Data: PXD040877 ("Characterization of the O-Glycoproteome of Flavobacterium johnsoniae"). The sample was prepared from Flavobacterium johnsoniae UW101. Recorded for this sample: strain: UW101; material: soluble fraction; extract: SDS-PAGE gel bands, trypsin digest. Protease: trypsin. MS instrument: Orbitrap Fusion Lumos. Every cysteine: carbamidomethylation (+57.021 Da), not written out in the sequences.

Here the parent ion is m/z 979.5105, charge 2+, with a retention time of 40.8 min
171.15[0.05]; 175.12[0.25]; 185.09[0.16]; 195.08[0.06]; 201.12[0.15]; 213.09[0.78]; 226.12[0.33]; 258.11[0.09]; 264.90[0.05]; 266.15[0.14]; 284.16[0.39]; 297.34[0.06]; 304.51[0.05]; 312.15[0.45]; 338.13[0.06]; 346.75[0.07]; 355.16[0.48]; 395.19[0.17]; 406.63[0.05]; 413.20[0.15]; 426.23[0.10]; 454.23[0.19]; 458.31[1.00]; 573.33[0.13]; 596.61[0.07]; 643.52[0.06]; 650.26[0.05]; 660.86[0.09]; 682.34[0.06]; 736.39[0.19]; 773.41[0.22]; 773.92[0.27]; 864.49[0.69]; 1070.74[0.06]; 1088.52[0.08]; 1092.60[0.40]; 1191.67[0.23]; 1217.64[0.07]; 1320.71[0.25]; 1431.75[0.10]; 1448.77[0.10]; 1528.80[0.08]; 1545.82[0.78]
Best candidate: [+26.0157]-EGVTPQEVIDKYDGIIR [highly likely]
Modifications: an acetaldehyde adduct on the N-terminus | Intensity explained: 89% | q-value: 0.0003 | Protein's organism: Flavobacterium johnsoniae | Stretches of unproven order: E1-G2, I9-D10, G14-I16
Peaks accounted for:
y1	175.12
a2	185.09
b2-H2O	195.08
VT internal	201.12
b2	213.09
PQ internal	226.12
QE internal	258.11
a3	284.16
b3	312.15
PQE internal	355.16
b4-H2O	395.19
b4	413.20
VTPQ internal	426.23
PQEV internal	454.23
y4	458.31
y5	573.33
y11++	660.86
y6	736.39
y13++	773.41
y13++ iso1	773.92
y7	864.49
y9	1092.60
y10	1191.67
y11	1320.71
y12-NH3	1431.75
y12	1448.77
y13-NH3	1528.80
y13	1545.82